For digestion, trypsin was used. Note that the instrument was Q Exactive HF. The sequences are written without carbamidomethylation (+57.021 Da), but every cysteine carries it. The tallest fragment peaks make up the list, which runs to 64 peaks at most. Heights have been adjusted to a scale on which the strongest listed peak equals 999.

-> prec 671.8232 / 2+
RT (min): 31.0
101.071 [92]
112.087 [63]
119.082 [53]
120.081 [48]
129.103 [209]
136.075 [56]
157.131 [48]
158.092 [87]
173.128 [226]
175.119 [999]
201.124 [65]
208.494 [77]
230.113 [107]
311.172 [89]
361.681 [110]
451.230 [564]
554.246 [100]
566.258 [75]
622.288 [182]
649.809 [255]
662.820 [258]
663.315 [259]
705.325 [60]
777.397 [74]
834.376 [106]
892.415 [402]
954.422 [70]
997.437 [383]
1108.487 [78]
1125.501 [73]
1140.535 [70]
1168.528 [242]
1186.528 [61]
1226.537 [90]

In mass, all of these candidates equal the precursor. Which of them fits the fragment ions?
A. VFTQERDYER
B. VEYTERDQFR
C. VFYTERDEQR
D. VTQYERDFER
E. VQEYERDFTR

Option D: VTQYERDFER. The number of matched b and y ions is 3 for A, 3 for B, 3 for C, 9 for D and 3 for E.

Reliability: 0.99
Peak assignments: Q immonium = 101.071, R-17 immonium = 112.087, F immonium = 120.081, Y immonium = 136.075, y1-17 = 158.092, a2 = 173.128, y1 = 175.119, b2 = 201.124, internal-TQ = 230.113, b3-18 = 311.172, y5^2 = 361.681, y3 = 451.230, y4 = 566.258, y9^2 = 622.288, parent-18^2 = 662.820, parent-17^2 = 663.315, y5-17 = 705.325, b6 = 777.397, y6-17 = 834.376, b7 = 892.415, y7-17 = 997.437, y8-17 = 1125.501, a9 = 1140.535, b9 = 1168.528, y9-17 = 1226.537